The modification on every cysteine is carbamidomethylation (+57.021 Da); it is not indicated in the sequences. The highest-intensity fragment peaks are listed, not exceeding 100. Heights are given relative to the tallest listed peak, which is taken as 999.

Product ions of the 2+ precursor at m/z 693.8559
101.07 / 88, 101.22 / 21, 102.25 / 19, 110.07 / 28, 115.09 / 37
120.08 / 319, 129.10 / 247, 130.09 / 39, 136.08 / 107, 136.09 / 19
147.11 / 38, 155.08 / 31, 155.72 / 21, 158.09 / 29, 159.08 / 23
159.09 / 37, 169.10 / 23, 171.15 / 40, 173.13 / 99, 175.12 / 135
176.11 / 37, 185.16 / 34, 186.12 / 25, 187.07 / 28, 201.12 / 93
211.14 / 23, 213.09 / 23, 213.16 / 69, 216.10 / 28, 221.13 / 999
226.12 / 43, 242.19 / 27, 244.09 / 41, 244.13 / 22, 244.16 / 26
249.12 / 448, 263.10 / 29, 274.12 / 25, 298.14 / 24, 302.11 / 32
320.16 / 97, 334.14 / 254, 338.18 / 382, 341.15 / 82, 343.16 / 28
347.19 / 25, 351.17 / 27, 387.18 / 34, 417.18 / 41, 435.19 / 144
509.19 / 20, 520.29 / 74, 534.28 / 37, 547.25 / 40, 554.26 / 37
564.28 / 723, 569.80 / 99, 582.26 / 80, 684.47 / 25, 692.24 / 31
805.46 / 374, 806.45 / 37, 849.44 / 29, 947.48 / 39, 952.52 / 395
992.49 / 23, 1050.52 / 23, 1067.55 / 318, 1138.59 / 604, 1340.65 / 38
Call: TFADFIKPEYR (prob. 99%)
PTMs: none; Formula: C66H95N15O18; Monoisotopic mass: 1385.6980 Da; Matched intensity: 76%; Source protein: Cytochrome c oxidase subunit 4, mitochondrial (BJF96_g7394, A0A2J8BXA2); Position in protein: 182-192; Order not fixed by the main ion series: T1-F2, I6-K7, P8-E9
What each peak is: imm(F) (120.08); imm(Y) (136.08); y1-NH3 (158.09); int AD-CO (159.08); y1 (175.12); int AD (187.07); a2 (221.13); int IK (242.19); b2 (249.12); int DF (263.10); b3 (320.16); int FAD (334.14); y2 (338.18); b4-H2O (417.18); b4 (435.19); y8++ (534.28); y4-NH3 (547.25); a5 (554.26); y4 (564.28); y9++ (569.80); b5 (582.26); y6 (805.46); y7 (952.52); y8-NH3 (1050.52); y8 (1067.55); y9 (1138.59)

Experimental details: Sample source (organism): Verticillium dahliae JR2. Experimental condition: strain: JR2; material: mycelium; medium: potato dextrose medium; time: 72 h growth; extract: GFP-Trap affinity pull-down. Digested with trypsin. Mass spectrometer used: Q Exactive HF. Fragment m/z values are singly charged equivalents where a charge could be assigned, and as recorded otherwise.